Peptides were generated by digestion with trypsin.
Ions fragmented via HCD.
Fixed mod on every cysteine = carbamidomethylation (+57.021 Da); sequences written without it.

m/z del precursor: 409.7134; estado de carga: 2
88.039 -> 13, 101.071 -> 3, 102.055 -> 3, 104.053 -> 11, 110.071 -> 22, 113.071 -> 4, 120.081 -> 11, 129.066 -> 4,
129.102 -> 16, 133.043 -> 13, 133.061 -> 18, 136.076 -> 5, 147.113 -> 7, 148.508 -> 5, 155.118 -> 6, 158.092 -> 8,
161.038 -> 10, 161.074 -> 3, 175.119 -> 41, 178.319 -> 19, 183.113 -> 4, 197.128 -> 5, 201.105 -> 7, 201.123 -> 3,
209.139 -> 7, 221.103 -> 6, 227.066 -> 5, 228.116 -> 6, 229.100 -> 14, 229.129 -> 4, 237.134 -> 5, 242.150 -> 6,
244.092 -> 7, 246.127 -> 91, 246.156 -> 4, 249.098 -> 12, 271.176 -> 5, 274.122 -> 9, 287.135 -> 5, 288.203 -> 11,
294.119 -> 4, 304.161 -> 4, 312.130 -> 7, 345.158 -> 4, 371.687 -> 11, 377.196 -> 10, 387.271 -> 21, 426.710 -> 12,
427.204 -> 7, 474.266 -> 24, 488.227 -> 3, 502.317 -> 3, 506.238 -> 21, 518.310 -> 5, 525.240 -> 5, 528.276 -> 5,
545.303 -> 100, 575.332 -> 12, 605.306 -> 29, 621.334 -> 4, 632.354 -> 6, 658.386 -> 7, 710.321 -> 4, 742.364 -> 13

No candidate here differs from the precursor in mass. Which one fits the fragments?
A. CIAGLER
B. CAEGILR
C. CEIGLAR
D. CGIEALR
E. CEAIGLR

Which one? A, CIAGLER. Matches among the b and y ions: 7 for A, 3 for B, 3 for C, 3 for D and 3 for E.

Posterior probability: 95%
Peak identities:
AG-CO internal	101.071
Imm-E	102.055
AG internal	129.066
a1+	133.043
y1-NH3+	158.092
y1+	175.119
IAG internal	242.150
a2+	246.127
b2+	274.122
y2-NH3+	287.135
y2+	304.161
b3+	345.158
y4+	474.266
y5-NH3+	528.276
y5+	545.303
y6+	658.386
Probably co-isolated: DQIQHVEMAR, 3+, precursor 409.54. Ions: b2+ 244.092, y2+ 246.156, y3+ 377.196, y4+ 506.238, y5+ 605.306, y6+ 742.364